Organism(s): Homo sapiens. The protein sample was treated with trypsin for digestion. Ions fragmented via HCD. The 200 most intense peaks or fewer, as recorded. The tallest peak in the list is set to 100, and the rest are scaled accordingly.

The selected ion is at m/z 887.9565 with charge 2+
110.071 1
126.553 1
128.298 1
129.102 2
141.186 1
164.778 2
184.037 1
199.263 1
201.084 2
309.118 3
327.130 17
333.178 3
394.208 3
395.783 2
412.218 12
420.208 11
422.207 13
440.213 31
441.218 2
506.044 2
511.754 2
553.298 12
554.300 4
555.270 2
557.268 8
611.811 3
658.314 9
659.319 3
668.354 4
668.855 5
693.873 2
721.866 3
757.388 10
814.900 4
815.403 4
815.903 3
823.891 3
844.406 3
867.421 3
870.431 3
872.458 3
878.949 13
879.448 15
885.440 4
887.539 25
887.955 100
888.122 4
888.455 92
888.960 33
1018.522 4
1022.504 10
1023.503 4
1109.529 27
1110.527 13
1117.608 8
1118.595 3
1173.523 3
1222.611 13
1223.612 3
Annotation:
ion	m/z
y3 +GEK	333.178
y4 +S	420.208
y5 +H	557.268
y6 +T	658.314
y7 +V	757.388
y8 +Q	885.440
y9 +H	1022.504
y9^2	511.754
y10 +S	1109.529
y10^2	555.270
y11 +L	1222.611
y11^2	611.811
y12^2 +L	668.354
b3 +(pyro)-QQS	327.130
b4 +L	440.213
b5 +L	553.298
b9	1018.522
b10 +V	1117.608
b13^2 +THS	721.866
b15^2 +GE	814.900
y1-H2O	129.102
y8-H2O	867.421
b3-H2O	309.118
b4-H2O	422.207
b8-H2O	872.458
a4	412.218
parent-H2O^2	878.949
parent^2	887.955
imm H	110.071
b4 M+1	441.218
b5 M+1	554.300
y6 M+1	659.319
y12^2 M+1	668.855
b15^2 M+1	815.403
b15^2 M+2	815.903
parent-H2O^2 M+1	879.448
parent^2 M+1	888.455
parent^2 M+2	888.960
y9 M+1	1023.503
y10 M+1	1110.527
y11 M+1	1223.612
Candidate: (pyro)-QQSLLLSHQVTHSGEK
Match probability: 0.99
Mods: cyclisation to pyroglutamate on the N-terminus
Precursor mass error: -1.4 ppm
Matched intensity: 89%
Cleavages seen: 12 of 15
From protein: Zinc finger protein 169 (ZNF169, Q14929)
Residues: 385-400
Taxon: Homo sapiens
Observed mass: 1773.898 Da
Order taken from the database: Q1-S3, G14-E15